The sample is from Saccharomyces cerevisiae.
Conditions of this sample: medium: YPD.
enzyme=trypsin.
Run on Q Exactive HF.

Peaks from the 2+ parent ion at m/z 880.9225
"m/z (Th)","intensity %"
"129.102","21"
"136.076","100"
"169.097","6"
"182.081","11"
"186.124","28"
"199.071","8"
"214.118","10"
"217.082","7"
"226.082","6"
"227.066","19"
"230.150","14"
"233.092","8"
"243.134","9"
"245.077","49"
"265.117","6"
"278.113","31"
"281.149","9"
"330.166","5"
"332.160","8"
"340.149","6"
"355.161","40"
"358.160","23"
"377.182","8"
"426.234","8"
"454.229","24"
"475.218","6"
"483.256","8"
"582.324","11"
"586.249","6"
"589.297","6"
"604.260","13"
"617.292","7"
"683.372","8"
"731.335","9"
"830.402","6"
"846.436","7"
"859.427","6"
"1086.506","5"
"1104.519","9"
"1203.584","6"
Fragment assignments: 136.076 (immonium Y); 182.081 (y(1)); 186.124 (internal NV-CO); 214.118 (internal NV); 217.082 (a(2)); 227.066 (b(2)-H2O); 230.150 (internal TK); 245.077 (b(2)); 265.117 (internal YT); 278.113 (internal YN); 281.149 (y(2)); 330.166 (a(3)); 340.149 (b(3)-H2O); 355.161 (internal PEQ); 358.160 (b(3)); 377.182 (y(3)-H2O); 454.229 (internal PEQV); 483.256 (internal KPEQ); 604.260 (b(5)-H2O); 617.292 (internal PEQVY); 731.335 (internal PEQVYN); 1086.506 (b(9)-H2O); 1104.519 (b(9)); 1203.584 (b(10))
Possible peptides:
#1 EDLYTKPEQVYNVY	90%
PTMs: none
Chemical formula: C81H117N17O27
Bonds covered: 6 of 13
Species: Saccharomyces cerevisiae
Cleavage: one end was not made by the enzyme
Order taken from the database: E1-D2, Y4-Q9, Y11-N12